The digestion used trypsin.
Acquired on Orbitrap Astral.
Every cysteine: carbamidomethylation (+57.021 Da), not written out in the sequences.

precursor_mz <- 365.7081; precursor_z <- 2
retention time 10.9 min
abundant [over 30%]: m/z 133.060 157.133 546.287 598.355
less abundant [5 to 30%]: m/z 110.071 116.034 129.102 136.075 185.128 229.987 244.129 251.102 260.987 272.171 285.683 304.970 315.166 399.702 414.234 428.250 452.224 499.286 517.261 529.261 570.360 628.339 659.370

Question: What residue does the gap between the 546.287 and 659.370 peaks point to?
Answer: The observed gap, 113.083, agrees with the residue mass of leucine or isoleucine (L/I), 113.084.

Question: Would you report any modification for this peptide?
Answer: No modifications to list.

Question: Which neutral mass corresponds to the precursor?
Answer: 729.402 Da; that is (m/z − 1.00728) times 2.

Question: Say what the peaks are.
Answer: 133.06 -> y1+ +N; 546.29 -> y5+; 659.37 -> y6+ +L; 185.13 -> b2+ +AL; 428.25 -> b4+ +KD; 499.29 -> b5+ +A; 598.36 -> b6+ +V; 116.03 -> y1-NH3+; 529.26 -> y5-NH3+; 157.13 -> a2+; 570.36 -> a6+; 244.13 -> internal KD; 315.17 -> internal KDA; 414.23 -> internal KDAV

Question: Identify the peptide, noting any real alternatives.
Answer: ALKDAVN (very strong)

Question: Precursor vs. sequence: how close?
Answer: The calculated m/z equals 365.7083; accordingly, the error equals -0.6 ppm.

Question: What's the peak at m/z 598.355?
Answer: Ion: b6+. m/z: 598.355. Corresponds to the first 6 residues (ALKDAV), charge 1+.